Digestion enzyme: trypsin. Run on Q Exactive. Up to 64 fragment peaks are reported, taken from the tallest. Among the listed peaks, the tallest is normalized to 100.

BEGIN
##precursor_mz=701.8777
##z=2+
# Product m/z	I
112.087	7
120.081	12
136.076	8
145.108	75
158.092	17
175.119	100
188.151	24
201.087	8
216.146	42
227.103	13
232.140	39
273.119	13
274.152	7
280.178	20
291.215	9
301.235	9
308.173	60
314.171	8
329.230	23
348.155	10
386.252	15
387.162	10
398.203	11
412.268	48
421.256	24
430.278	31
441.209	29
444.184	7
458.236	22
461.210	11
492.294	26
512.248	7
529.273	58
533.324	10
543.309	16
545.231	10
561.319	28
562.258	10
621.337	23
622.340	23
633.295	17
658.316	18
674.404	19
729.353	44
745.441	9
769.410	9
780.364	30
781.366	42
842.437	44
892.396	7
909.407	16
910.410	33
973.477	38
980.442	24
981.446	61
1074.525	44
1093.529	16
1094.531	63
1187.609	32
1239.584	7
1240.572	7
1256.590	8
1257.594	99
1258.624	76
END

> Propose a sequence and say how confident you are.
[iTRAQ4plex]-ALTMLAEAPEGR
Probability correct: 0.99

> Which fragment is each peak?
175.12 is y1, 232.14 is y2, 458.24 is y4, 529.27 is y5, 658.32 is y6, 729.35 is y7, 842.44 is y8, 973.48 is y9, 1074.53 is y10, 1187.61 is y11, 216.15 is b1, 329.23 is b2, 430.28 is b3, 561.32 is b4, 674.40 is b5, 745.44 is b6, 158.09 is y1-NH3, 441.21 is y4-NH3, 512.25 is y5-NH3, 412.27 is b3-H2O, 543.31 is b4-H2O, 188.15 is a1, 301.24 is a2, 533.32 is a4, 201.09 is internal-AE, 227.10 is internal-PE, 314.17 is internal-LAE, 112.09 is imm R-NH3, 145.11 is cleaved tag